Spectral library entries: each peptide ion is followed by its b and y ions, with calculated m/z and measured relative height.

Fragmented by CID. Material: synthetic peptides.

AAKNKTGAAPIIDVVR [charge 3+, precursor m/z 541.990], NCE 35
187.132: 1 [y3^2]
193.113: 1 [b4^2]
244.645: 2 [y4^2]
307.685: 1 [b6^2]
357.729: 10 [y6^2]
385.219: 50 [b4]
441.774: 152 [y8^2]
455.759: 75 [b10^2]
477.293: 17 [y9^2]
488.283: 339 [y4]
505.803: 1 [y10^2]
513.314: 32 [b5]
568.843: 50 [b12^2]
601.367: 999 [y5]
614.362: 20 [b6]
620.375: 24 [y12^2]
671.383: 232 [b7]
677.396: 131 [y13^2]
714.451: 247 [y6]
725.425: 40 [b15^2]
741.444: 155 [y14^2]
742.421: 151 [b8]
811.504: 824 [y7]
813.458: 729 [b9]
882.541: 61 [y8]
910.510: 3 [b10]
953.578: 11 [y9]
1010.599: 24 [y10]
1023.595: 17 [b11]
1111.647: 21 [y11]
1136.679: 1 [b12]
1239.742: 1 [y12]
1251.706: 1 [b13]

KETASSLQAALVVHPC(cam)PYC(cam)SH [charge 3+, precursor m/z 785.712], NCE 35
243.109: 26 [y2]
258.145: 43 [b2]
259.134: 12 [b5^2]
332.131: 2 [y5^2]
359.193: 22 [b3]
403.139: 40 [y3]
412.147: 26 [y6^2]
423.222: 10 [b8^2]
430.230: 36 [b4]
458.740: 21 [b9^2]
460.673: 45 [y7^2]
494.259: 43 [b10^2]
517.262: 24 [b5]
529.203: 98 [y8^2]
550.801: 85 [b11^2]
566.203: 33 [y4]
578.737: 33 [y9^2]
600.335: 55 [b12^2]
604.294: 21 [b6]
628.271: 77 [y10^2]
649.869: 20 [b13^2]
663.255: 222 [y5]
684.813: 34 [y11^2]
717.378: 111 [b7]
718.399: 320 [b14^2]
720.332: 110 [y12^2]
755.850: 183 [y13^2]
819.879: 99 [y14^2]
823.286: 73 [y6]
845.436: 54 [b8]
846.941: 80 [b16^2]
876.421: 123 [y15^2]
895.467: 30 [b17^2]
916.473: 48 [b9]
920.339: 999 [y7]
963.453: 323 [y17^2]
976.999: 105 [b18^2]
987.511: 96 [b10]
998.972: 174 [y18^2]
1049.496: 532 [y19^2]
1057.014: 390 [b19^2]
1057.398: 390 [y8]
1100.530: 367 [b20^2]
1100.595: 367 [b11]
1114.017: 519 [y20^2]
1156.466: 135 [y9]
1199.663: 82 [b12]
1255.535: 80 [y10]
1298.731: 169 [b13]
1368.619: 35 [y11]
1435.790: 45 [b14]
1439.656: 25 [y12]
1510.693: 13 [y13]
1532.843: 2 [b15]
1638.752: 7 [y14]
1692.874: 2 [b16]
1751.836: 1 [y15]
1789.927: 1 [b17]
1838.868: 1 [y16]
1925.900: 1 [y17]

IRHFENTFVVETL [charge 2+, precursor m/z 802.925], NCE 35
233.150: 14 [y2]
270.192: 12 [b2]
362.192: 46 [y3]
399.206: 4 [b6^2]
407.251: 8 [b3]
449.730: 12 [b7^2]
461.261: 34 [y4]
523.264: 49 [b8^2]
554.320: 33 [b4]
560.329: 33 [y5]
572.799: 315 [b9^2]
622.333: 355 [b10^2]
668.333: 4 [y11^2]
683.362: 53 [b5]
686.854: 999 [b11^2]
707.397: 23 [y6]
737.378: 707 [b12^2]
746.383: 15 [y12^2]
797.405: 10 [b6]
808.445: 2 [y7]
898.453: 58 [b7]
922.488: 14 [y8]
1045.521: 141 [b8]
1051.531: 9 [y9]
1144.590: 464 [b9]
1198.599: 9 [y10]
1243.658: 381 [b10]
1335.658: 27 [y11]
1372.701: 76 [b11]
1473.749: 1 [b12]

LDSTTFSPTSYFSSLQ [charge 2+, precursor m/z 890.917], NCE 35
260.160: 12 [y2]
316.150: 6 [b3]
347.193: 37 [y3]
417.198: 24 [b4]
434.225: 74 [y4]
518.246: 43 [b5]
581.293: 247 [y5]
665.314: 348 [b6]
744.356: 145 [y6]
752.346: 231 [b7]
831.388: 88 [y7]
849.399: 17 [b8]
932.436: 44 [y8]
950.447: 63 [b9]
1029.489: 704 [y9]
1037.479: 70 [b10]
1116.521: 999 [y10]
1200.542: 104 [b11]
1263.589: 74 [y11]
1347.610: 140 [b12]
1364.637: 67 [y12]
1434.642: 51 [b13]
1465.685: 9 [y13]
1521.674: 26 [b14]
1552.717: 1 [y14]
1634.758: 148 [b15]

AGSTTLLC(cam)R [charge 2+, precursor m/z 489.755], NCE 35
175.119: 96 [y1]
216.098: 52 [b3]
281.163: 44 [y4^2]
317.146: 58 [b4]
331.686: 10 [y5^2]
335.150: 486 [y2]
382.210: 167 [y6^2]
418.193: 135 [b5]
425.726: 259 [y7^2]
448.234: 999 [y3]
454.237: 68 [y8^2]
531.277: 270 [b6]
561.318: 598 [y4]
644.361: 173 [b7]
662.365: 522 [y5]
763.413: 173 [y6]
804.392: 88 [b8]
850.445: 66 [y7]
907.467: 14 [y8]

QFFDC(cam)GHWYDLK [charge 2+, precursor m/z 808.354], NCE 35
260.197: 712 [y2]
276.134: 37 [b2]
375.224: 188 [y3]
423.203: 81 [b3]
431.216: 25 [y6^2]
459.727: 22 [y7^2]
538.230: 415 [b4]
538.287: 415 [y4]
539.714: 427 [b8^2]
539.742: 427 [y8^2]
597.256: 88 [y9^2]
621.245: 12 [b9^2]
670.790: 322 [y10^2]
678.759: 77 [b10^2]
698.260: 33 [b5]
724.366: 397 [y5]
735.301: 98 [b11^2]
744.324: 313 [y11^2]
755.282: 63 [b6]
861.425: 132 [y6]
892.341: 135 [b7]
918.447: 289 [y7]
1078.420: 769 [b8]
1078.477: 769 [y8]
1193.504: 227 [y9]
1241.483: 93 [b9]
1340.573: 999 [y10]
1356.510: 666 [b10]
1469.594: 116 [b11]
1487.641: 4 [y11]

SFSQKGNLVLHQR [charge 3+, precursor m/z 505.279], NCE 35
152.092: 2 [y2^2]
175.119: 32 [y1]
220.622: 38 [y3^2]
235.108: 107 [b2]
277.164: 92 [y4^2]
303.178: 104 [y2]
318.161: 2 [b6^2]
322.140: 21 [b3]
326.698: 56 [y5^2]
375.182: 14 [b7^2]
383.240: 57 [y6^2]
431.725: 65 [b8^2]
440.236: 339 [y3]
440.262: 339 [y7^2]
450.198: 28 [b4]
468.772: 90 [y8^2]
481.259: 50 [b9^2]
532.820: 102 [y9^2]
537.801: 13 [b10^2]
553.320: 574 [y4]
578.293: 26 [b5]
596.849: 100 [y10^2]
606.330: 60 [b11^2]
635.315: 37 [b6]
640.365: 999 [y11^2]
652.389: 117 [y5]
670.359: 27 [b12^2]
713.899: 16 [y12^2]
749.358: 66 [b7]
765.473: 11 [y6]
862.442: 192 [b8]
879.516: 3 [y7]
936.537: 14 [y8]
961.510: 62 [b9]
1064.632: 2 [y9]
1074.594: 16 [b10]

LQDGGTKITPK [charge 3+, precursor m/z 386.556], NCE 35
147.113: 5 [y1]
173.110: 1 [y3^2]
229.652: 5 [y4^2]
242.150: 90 [b2]
244.166: 35 [y2]
293.700: 7 [y5^2]
344.224: 4 [y6^2]
345.213: 15 [y3]
350.685: 2 [b7^2]
357.177: 33 [b3]
372.734: 8 [y7^2]
401.245: 154 [y8^2]
407.227: 1 [b8^2]
414.198: 2 [b4]
458.759: 999 [y9^2]
471.220: 2 [b5]
506.277: 14 [b10^2]
522.788: 579 [y10^2]
572.267: 5 [b6]
586.392: 3 [y5]
687.440: 1 [y6]
700.362: 6 [b7]
744.461: 1 [y7]
801.483: 8 [y8]
813.446: 1 [b8]
914.494: 4 [b9]
916.510: 1 [y9]

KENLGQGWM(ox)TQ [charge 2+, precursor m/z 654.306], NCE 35
248.124: 294 [y2]
258.145: 90 [b2]
335.680: 3 [b6^2]
364.190: 2 [b7^2]
372.188: 93 [b3]
395.159: 236 [y3]
457.230: 19 [b8^2]
485.272: 480 [b4]
530.748: 62 [b9^2]
542.293: 182 [b5]
581.239: 387 [y4]
581.271: 387 [b10^2]
638.260: 724 [y5]
670.352: 999 [b6]
727.373: 198 [b7]
766.319: 182 [y6]
823.340: 785 [y7]
913.453: 635 [b8]
936.424: 254 [y8]
1050.467: 132 [y9]
1060.488: 757 [b9]
1161.536: 597 [b10]
1179.510: 17 [y10]